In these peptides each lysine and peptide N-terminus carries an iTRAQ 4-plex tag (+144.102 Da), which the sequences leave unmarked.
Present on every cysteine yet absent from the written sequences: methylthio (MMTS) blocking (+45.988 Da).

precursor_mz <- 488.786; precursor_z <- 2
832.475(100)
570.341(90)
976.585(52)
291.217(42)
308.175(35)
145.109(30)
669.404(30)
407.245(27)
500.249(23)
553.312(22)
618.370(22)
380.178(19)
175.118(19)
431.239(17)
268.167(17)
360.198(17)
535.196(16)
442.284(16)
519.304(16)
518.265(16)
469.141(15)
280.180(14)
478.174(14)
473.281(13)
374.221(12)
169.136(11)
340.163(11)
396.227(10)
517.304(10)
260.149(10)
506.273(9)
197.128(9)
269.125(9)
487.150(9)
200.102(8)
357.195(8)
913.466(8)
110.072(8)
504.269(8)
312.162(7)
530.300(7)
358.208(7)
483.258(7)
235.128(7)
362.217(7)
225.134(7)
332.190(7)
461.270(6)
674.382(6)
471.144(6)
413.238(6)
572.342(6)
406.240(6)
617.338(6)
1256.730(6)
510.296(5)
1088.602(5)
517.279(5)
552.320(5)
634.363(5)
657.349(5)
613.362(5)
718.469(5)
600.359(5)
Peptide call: YVPVAQR
Confidence: high, 99%
Could also be: -
Mods: only the fixed ones
Monoisotopic mass: 975.5624 Da
Matched intensity: 34%
Cleavages seen: 5 of 6
Protein match: Citrate synthase (DN052_11570, A0A2W1K2P2)
Residues: 379-385
Species: Acidithiobacillus ferrooxidans
Observed mass: 975.557 Da
Assigned peaks: 570.34: y5; 308.18: b1; 145.11: cleaved tag; 669.40: y6; 407.25: b2; 553.31: y5-NH3; 175.12: y1; 268.17: internal PVA; 280.18: a1; 473.28: y4; 374.22: y3; 396.23: internal PVAQ; 357.20: y3-NH3

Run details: Sample organism: Acidithiobacillus ferrooxidans ATCC 53993. Protease used: trypsin. The experiment used TripleTOF 5600 as its mass spectrometer.